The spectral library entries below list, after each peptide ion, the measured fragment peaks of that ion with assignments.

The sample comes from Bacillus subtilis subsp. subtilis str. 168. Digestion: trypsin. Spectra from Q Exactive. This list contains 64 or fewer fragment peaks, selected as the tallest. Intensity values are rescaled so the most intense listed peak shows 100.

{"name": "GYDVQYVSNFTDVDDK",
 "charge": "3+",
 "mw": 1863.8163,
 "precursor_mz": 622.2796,
 "mz": [101.072,103.055,110.072,120.081,129.102,130.066,130.086,136.076,147.113,175.119,183.113,185.165,186.088,187.108,193.097,199.181,201.123,202.083,212.005,213.160,215.102,215.140,217.082,221.092,226.120,228.135,229.118,234.123,235.144,240.135,247.108,258.145,262.137,279.097,286.140,292.129,331.236,336.118,343.161,374.173,377.168,391.199,407.191,435.186,476.236,506.223,531.315,563.245,591.266,602.349,626.397,692.311,715.432,726.318,773.435,830.463,839.377,872.505,901.495,953.422,1015.542,1023.442,1024.426,1040.451],
 "rel": [9,5,5,64,21,5,10,100,22,5,5,12,8,27,88,4,72,11,5,5,13,4,6,25,5,13,13,4,15,13,5,13,43,5,13,5,4,43,24,4,20,5,4,4,19,5,5,5,23,8,8,31,4,5,8,10,13,6,7,5,17,6,4,20],
 "assignment": ["immonium Q","","","immonium F","y1-H2O","","y1-NH3","immonium Y","y1","","","","","int VS","a2","","","int SN","","","int DV","","int TD","b2","","int VQ","","","","","","","y2","int YD","","int QY","","b3","int DVQ","","y3","int VQY","a4","b4","y4","int YDVQ","","b5","y5","","","y6","","b6","","","y7","","","y8","","y9-NH3","","y9"]}
Match probability: 99%